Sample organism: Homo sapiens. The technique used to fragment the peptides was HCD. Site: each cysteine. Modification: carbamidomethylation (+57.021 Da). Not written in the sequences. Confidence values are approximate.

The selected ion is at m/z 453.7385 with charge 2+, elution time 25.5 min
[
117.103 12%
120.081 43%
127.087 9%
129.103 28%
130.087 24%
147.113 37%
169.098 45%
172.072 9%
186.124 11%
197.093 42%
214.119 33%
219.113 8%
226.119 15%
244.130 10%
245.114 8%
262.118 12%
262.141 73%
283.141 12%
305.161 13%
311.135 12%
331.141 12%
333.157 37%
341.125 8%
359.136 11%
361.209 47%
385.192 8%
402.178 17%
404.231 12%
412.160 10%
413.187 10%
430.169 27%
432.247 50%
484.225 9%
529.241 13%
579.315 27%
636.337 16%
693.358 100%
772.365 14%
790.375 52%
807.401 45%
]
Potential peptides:
- VNGGFAVDK | 99%
Modified residues: none; Chemical formula: C40H63N11O13; Calculated mass: 905.4607 Da; Precursor mass error: +1.9 ppm; Backbone bonds with an ion: 8 of 8; Stretches of unproven order: none
Annotation: 693.358 [y7], 262.141 [y2], 790.375 [y8-NH3], 432.247 [y4], 361.209 [y3], 807.401 [y8], 120.081 [imm F], 197.093 [b2-NH3], 333.157 [internal GGFA], 147.113 [y1], 214.119 [b2], 129.103 [y1-H2O], 579.315 [y5], 130.087 [y1-NH3], 636.337 [y6], 529.241 [b6-NH3], 262.118 [internal GGF], 311.135 [b4-NH3], 186.124 [a2], 244.130 [y2-H2O], 172.072 [internal NG], 219.113 [internal FA], 245.114 [y2-NH3]